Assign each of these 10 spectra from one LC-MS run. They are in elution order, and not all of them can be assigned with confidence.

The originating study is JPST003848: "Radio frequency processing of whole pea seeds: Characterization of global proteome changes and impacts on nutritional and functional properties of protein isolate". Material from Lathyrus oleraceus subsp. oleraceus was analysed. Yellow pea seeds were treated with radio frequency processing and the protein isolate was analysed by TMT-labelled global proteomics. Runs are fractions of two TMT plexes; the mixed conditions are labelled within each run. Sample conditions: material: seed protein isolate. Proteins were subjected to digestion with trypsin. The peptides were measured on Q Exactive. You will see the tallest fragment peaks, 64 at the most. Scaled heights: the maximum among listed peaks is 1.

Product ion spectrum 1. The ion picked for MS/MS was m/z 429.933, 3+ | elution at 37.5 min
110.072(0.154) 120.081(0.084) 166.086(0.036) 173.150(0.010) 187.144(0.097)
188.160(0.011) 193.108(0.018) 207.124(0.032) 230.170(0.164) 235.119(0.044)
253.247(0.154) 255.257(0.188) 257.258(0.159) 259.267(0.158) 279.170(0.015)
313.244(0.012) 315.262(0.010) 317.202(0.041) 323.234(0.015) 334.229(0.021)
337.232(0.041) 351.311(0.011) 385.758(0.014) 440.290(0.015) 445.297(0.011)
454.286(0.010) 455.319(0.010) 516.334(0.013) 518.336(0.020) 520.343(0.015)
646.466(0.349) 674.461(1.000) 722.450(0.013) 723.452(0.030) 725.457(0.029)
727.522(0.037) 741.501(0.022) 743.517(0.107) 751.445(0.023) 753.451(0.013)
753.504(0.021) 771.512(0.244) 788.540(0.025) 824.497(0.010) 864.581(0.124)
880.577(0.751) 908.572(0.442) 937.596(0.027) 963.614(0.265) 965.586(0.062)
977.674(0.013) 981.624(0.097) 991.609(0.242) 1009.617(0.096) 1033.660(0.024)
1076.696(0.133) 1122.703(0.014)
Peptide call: (tmt)-SK(tmt)PHTIF (confidence 0.50) or (tmt)-SK(tmt)PHTLF (confidence 0.50)
Precursor neutral mass: 1286.777 Da
Fragment assignments, assuming the first: 674.461: b2 | 880.577: a4 | 908.572: b4 | 646.466: a2 | 771.512: b3 | 991.609: b5-18 | 230.170: whole tag | 110.072: immonium H | 743.517: a3 | 981.624: a5 | 1009.617: b5 | 120.081: immonium F | 235.119: int PH | 317.202: b1 | 166.086: y1 | 207.124: int PH-28 | 753.504: b3-18 | 279.170: y2 | 1122.703: b6 | 455.319: int K(tmt)P

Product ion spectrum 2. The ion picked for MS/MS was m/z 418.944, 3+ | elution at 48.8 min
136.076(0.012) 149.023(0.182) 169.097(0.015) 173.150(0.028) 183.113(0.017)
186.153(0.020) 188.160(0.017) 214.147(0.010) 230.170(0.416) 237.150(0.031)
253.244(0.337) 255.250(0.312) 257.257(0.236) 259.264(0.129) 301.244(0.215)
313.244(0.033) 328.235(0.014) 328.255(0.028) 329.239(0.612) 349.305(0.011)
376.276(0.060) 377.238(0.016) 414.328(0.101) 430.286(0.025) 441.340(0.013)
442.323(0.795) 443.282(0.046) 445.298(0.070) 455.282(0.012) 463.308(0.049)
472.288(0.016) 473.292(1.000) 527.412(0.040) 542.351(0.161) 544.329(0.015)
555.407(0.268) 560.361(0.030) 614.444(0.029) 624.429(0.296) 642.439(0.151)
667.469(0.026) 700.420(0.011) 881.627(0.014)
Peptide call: unidentified
Precursor neutral mass: 1253.810 Da

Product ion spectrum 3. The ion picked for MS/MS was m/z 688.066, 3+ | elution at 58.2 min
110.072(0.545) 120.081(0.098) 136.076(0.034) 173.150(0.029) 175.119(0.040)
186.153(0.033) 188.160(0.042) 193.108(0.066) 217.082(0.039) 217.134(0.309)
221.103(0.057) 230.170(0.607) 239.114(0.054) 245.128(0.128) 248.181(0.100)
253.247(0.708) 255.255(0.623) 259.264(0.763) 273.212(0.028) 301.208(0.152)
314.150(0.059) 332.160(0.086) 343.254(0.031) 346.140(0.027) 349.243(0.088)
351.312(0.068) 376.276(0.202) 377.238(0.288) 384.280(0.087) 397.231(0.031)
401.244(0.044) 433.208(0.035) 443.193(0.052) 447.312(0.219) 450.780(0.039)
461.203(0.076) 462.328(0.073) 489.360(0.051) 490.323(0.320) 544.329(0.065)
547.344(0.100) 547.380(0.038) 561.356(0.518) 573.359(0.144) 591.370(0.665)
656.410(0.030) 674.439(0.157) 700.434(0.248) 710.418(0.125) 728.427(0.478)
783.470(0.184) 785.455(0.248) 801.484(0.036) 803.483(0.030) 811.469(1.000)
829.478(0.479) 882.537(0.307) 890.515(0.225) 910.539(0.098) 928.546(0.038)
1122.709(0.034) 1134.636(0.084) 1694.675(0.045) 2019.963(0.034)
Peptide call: (tmt)-FITHTVPFSEINK(tmt)A (confidence 0.99)
Theoretical neutral mass: 2061.1665 Da; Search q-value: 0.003; Precursor neutral mass: 2061.176 Da
Fragment assignments: 811.469: b5-18 | 591.370: b3 | 230.170: whole tag | 110.072: immonium H | 561.356: y3 | 829.478: b5 | 728.427: b4 | 490.323: b2 | 217.134: int PF-28 | 377.238: b1 | 700.434: a4 | 890.515: y6 | 447.312: y2 | 674.439: y4 | 573.359: b3-18 | 245.128: int PF | 710.418: b4-18 | 910.539: b6-18 | 120.081: immonium F | 349.243: a1 | 332.160: int PFS | 1134.636: y8 | 461.203: int PFSE | 462.328: a2 | 544.329: y3-17 | 314.150: int PFS-18 | 221.103: int TH-18 | 239.114: int TH | 217.082: int SE | 928.546: b6 | 801.484: a5 | 803.483: y5

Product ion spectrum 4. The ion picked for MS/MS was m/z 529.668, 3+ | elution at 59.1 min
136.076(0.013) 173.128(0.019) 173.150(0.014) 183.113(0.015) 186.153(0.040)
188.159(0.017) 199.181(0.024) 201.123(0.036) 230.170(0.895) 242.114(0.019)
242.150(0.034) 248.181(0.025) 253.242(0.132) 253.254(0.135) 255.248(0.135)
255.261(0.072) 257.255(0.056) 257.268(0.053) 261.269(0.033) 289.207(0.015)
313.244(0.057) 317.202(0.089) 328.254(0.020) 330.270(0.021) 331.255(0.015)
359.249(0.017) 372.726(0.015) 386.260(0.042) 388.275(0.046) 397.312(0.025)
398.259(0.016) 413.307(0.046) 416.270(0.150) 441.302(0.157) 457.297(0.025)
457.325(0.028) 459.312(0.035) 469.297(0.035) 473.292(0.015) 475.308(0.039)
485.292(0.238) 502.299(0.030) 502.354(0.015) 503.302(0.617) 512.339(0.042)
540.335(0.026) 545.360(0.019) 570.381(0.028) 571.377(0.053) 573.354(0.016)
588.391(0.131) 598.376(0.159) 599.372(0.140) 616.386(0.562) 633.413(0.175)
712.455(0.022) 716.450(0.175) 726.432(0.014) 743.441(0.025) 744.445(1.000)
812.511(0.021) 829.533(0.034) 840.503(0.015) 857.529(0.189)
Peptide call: (tmt)-SVSLQLISAT(-h2o)K(tmt) (confidence 0.90)
Theoretical neutral mass: 1585.9809 Da; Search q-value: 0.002; Precursor neutral mass: 1585.982 Da
Fragment assignments: 744.445: b5 | 230.170: whole tag | 503.302: b3 | 616.386: b4 | 485.292: b3-18 | 857.529: b6 | 716.450: a5 | 598.376: b4-18 | 441.302: y2-18 | 416.270: b2 | 599.372: y4-18 | 588.391: a4 | 317.202: b1 | 388.275: a2 | 512.339: y3-18 | 475.308: a3 | 201.123: int SL | 459.312: y2 | 242.150: int LQ | 829.533: a6 | 712.455: y5-18 | 173.128: int SL-28 | 242.114: int SAT(-h2o) | 359.249: y1-17 | 398.259: b2-18 | 840.503: b6-17 | 183.113: int SL-18 | 289.207: a1 | 726.432: b5-18

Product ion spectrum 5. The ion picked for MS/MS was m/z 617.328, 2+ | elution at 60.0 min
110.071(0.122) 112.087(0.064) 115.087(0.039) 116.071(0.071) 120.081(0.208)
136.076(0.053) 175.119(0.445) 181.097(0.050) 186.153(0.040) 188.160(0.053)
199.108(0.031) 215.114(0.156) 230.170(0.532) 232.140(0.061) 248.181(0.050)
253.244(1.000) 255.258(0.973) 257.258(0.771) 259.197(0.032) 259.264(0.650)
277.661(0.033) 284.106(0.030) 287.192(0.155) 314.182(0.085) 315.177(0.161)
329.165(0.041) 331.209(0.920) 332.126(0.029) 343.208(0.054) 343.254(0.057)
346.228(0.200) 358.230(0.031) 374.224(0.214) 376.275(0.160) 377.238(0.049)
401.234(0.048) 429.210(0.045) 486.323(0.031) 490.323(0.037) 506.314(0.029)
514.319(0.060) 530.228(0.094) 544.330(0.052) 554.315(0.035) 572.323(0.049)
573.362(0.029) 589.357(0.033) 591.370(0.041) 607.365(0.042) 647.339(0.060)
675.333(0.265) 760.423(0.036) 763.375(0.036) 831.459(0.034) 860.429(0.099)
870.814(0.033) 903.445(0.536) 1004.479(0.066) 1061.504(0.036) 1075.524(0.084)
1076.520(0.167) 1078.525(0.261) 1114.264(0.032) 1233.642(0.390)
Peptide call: [+229.1629]-GSPTCLDVGR (confidence 0.90)
Precursor neutral mass: 1232.641 Da
Fragment assignments: 331.209: y3 | 903.445: b7 | 230.170: whole tag | 175.119: y1 | 1233.642: precursor | 675.333: b5 | 374.224: b2 | 346.228: a2 | 215.114: y2-17 | 287.192: b1 | 860.429: y8 | 530.228: int PTCLD | 314.182: y3-17 | 112.087: immonium R-17 | 232.140: y2 | 647.339: a5 | 544.330: a4 | 572.323: b4 | 429.210: y4-17 | 763.375: y7 | 554.315: b4-18 | 259.197: a1 | 332.126: int CLD

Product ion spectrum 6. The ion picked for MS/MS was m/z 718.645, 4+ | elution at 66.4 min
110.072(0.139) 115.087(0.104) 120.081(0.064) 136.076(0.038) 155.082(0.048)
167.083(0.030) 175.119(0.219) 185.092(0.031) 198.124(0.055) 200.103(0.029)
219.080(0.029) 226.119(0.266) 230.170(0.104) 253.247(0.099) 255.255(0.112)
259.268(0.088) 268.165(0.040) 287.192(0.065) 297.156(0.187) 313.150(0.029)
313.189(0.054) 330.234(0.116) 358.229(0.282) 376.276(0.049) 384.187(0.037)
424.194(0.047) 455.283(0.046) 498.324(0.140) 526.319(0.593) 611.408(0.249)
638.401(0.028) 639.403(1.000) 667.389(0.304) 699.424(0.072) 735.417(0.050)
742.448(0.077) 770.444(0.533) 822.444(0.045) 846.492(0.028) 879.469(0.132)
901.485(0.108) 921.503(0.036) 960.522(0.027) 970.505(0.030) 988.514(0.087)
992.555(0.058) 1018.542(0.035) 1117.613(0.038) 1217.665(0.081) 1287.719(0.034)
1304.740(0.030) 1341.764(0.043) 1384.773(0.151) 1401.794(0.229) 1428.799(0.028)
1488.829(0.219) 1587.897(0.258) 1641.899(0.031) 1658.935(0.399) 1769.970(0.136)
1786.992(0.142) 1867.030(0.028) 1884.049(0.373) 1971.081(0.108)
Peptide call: (tmt)-GAPALMMSPQAVSPGLVRPDLLHER (confidence 0.99)
Theoretical neutral mass: 2870.5462 Da; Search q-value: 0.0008; Precursor neutral mass: 2870.551 Da
Fragment assignments: 639.403: b5 | 526.319: b4 | 770.444: b6 | 1658.935: y15 | 1884.049: y17 | 667.389: y5 | 358.229: b2 | 226.119: int PQ | 1587.897: y14 | 611.408: a5 | 1401.794: y12 | 175.119: y1 | 1488.829: y13 | 297.156: int PQA | 1384.773: y12-17 | 1786.992: y16 | 498.324: a4 | 110.072: immonium H | 1769.970: y16-17 | 879.469: y7 | 330.234: a2 | 901.485: b7 | 1971.081: y18 | 230.170: whole tag | 988.514: b8 | 742.448: a6 | 287.192: b1 | 198.124: int PQ-28 | 155.082: int PG | 424.194: y3-17 | 455.283: b3 | 268.165: int PGL | 1117.613: y9-17 | 384.187: int SPQA | 1018.542: y8-17 | 1287.719: y11-17 | 1641.899: y15-17 | 185.092: int SP | 970.505: b8-18 | 1304.740: y11 | 167.083: int SP-18 | 313.150: int SPQ | 219.080: int MS | 200.103: int QA | 1867.030: y17-17 | 960.522: a8

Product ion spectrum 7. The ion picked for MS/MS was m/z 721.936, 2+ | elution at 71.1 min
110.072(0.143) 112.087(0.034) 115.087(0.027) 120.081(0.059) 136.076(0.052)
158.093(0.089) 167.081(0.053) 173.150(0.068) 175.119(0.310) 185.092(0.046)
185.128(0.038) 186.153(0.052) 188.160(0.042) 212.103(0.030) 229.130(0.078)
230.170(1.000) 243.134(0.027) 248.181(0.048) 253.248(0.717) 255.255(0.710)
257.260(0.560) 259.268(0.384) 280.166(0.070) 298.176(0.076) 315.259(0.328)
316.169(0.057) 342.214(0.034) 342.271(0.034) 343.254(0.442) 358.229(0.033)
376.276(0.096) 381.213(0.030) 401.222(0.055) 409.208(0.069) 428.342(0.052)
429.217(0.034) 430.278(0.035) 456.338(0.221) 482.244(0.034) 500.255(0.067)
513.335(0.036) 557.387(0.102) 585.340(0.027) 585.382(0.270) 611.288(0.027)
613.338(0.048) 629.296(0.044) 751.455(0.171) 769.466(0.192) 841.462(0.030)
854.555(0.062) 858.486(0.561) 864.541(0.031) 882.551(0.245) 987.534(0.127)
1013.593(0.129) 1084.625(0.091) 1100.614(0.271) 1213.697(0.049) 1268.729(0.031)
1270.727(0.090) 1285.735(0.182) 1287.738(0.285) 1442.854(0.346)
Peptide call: (tmt)-IIEPSLMALAR (confidence 0.99)
Theoretical neutral mass: 1441.8530 Da; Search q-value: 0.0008; Precursor neutral mass: 1441.857 Da
Fragment assignments: 230.170: whole tag | 858.486: y8 | 343.254: b1 | 1442.854: precursor | 315.259: a1 | 175.119: y1 | 1100.614: y10 | 585.382: b3 | 882.551: b6 | 456.338: b2 | 769.466: b5 | 751.455: b5-18 | 1013.593: b7 | 987.534: y9 | 557.387: a3 | 1084.625: b8 | 158.093: y1-17 | 229.130: y2-17 | 298.176: int PSL | 280.166: int PSL-18 | 500.255: int PSLMA | 854.555: a6 | 316.169: int LMA | 428.342: a2 | 613.338: int PSLMAL | 430.278: y4 | 112.087: immonium R-17 | 342.214: y3-17 | 429.217: int PSLM | 864.541: b6-18 | 841.462: y8-17

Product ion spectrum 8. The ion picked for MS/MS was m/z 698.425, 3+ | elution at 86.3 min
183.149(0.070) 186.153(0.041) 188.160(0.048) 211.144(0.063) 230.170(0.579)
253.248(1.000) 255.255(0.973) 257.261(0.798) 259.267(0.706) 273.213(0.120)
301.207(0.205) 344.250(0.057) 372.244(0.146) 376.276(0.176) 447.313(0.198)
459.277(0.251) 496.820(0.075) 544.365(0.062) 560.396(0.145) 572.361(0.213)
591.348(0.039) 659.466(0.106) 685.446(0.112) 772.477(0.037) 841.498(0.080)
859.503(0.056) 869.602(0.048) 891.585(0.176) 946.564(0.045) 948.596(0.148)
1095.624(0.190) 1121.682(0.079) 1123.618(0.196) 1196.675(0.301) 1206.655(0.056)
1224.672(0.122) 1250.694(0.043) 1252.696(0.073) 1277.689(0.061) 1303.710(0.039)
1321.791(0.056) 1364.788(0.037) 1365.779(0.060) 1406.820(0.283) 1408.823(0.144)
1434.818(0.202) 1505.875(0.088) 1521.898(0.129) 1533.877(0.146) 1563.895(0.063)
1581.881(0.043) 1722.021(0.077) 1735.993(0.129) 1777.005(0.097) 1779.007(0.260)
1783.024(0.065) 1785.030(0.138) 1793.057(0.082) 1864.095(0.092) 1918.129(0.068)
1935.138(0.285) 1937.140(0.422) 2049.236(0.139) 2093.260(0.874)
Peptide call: (tmt)-AASILSSLETPIVLAK(tmt) plus a sodium ion in place of a proton (+21.982 Da), site not determined (confidence 0.90)
Precursor neutral mass: 2092.253 Da
Fragment assignments: 2093.260: precursor | 230.170: whole tag | 1196.675: a10 | 459.277: b3 | 572.361: b4 | 301.207: b1 | 447.313: y2 | 1123.618: b9 | 1095.624: a9 | 376.276: y1 | 372.244: b2 | 1533.877: b13 | 560.396: y3 | 1408.823: y11 | 1521.898: y12 | 1224.672: b10 | 273.213: a1 | 685.446: b5 | 659.466: y4 | 1505.875: a13 | 1793.057: y15 | 841.498: b7-18 | 1121.682: y8 | 1722.021: y14 | 544.365: a4 | 344.250: a2 | 859.503: b7 | 1206.655: b10-18 | 1321.791: y10 | 869.602: y6 | 1303.710: b11-18 | 772.477: b6

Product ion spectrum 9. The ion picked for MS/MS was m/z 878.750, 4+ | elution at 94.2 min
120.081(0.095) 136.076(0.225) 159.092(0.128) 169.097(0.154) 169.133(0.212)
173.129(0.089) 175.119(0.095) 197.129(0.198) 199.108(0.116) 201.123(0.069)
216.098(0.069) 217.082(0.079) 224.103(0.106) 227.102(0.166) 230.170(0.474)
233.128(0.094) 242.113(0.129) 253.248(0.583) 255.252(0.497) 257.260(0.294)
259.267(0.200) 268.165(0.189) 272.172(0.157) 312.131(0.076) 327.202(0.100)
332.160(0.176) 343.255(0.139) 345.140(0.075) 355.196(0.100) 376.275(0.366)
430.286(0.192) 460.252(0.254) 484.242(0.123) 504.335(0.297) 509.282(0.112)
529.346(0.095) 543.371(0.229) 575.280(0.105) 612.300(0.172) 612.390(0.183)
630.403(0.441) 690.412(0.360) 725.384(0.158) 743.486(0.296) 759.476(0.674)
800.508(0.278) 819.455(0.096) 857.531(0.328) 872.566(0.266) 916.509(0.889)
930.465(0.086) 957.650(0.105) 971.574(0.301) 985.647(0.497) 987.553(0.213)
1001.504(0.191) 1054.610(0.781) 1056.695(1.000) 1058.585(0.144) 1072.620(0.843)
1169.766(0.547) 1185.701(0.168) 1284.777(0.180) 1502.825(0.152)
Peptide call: (tmt)-LSISLGGNTIVPVASEQLPAYLAAPEWQK(tmt) via the M+1 peak (confidence 0.98)
Theoretical neutral mass: 3509.9540 Da; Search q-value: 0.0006; Precursor neutral mass: 3510.971 Da (M+1 peak)
Fragment assignments: 916.509: y5 | 1072.620: b9 | 1054.610: b9-18 | 230.170: whole tag | 630.403: b4 | 376.275: y1 | 690.412: y3 | 857.531: b7 | 971.574: b8 | 504.335: y2 | 743.486: b5 | 800.508: b6 | 543.371: b3 | 136.076: immonium Y | 987.553: y6 | 169.133: int VP-28 | 197.129: int VP | 430.286: b2 | 268.165: int PVA | 612.390: b4-18 | 1284.777: b11 | 332.160: int PAY | 612.300: int PVASEQ | 1185.701: b10 | 227.102: int PE | 169.097: int PA | 1502.825: y11 | 1058.585: y7 | 343.255: b1 | 159.092: immonium W | 484.242: int PVASE | 199.108: int PE-28 | 355.196: int PVAS | 819.455: y4 | 173.129: int SI-28 | 217.082: int SE | 345.140: int SEQ | 201.123: int SI | 216.098: int NT

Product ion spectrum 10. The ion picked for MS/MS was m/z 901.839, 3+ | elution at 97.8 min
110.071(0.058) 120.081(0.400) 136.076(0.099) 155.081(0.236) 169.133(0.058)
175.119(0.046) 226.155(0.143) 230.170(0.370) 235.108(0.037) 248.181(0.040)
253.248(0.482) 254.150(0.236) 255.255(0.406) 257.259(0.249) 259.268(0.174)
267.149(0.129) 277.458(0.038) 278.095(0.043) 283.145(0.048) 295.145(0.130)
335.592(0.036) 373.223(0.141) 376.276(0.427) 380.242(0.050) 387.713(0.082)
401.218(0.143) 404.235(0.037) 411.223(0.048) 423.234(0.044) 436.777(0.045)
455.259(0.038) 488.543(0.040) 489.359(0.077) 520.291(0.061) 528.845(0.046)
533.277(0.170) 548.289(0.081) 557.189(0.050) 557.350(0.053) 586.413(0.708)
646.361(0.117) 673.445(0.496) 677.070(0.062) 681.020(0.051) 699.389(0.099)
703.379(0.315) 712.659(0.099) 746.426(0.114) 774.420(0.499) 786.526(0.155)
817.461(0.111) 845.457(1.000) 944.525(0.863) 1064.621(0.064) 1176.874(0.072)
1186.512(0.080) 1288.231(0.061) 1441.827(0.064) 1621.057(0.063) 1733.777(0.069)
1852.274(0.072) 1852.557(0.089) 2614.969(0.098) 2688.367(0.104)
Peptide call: (tmt)-SSELGAAVPGVFFFYDISPIK(tmt) via the M+1 peak (confidence 0.99)
Theoretical neutral mass: 2701.4773 Da; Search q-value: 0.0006; Precursor neutral mass: 2702.495 Da (M+1 peak)
Fragment assignments: 845.457: b7 | 944.525: b8 | 586.413: y3 | 774.420: b6 | 673.445: y4 | 376.276: y1 | 120.081: immonium F | 230.170: whole tag | 703.379: b5 | 155.081: int PG | 254.150: int VPG | 533.277: b3 | 786.526: y5 | 401.218: int PGVF | 295.145: int FF | 267.149: int FF-28 | 646.361: b4 | 746.426: a6 | 817.461: a7 | 136.076: immonium Y | 548.289: int PGVFF | 489.359: y2 | 1064.621: y7 | 404.235: b2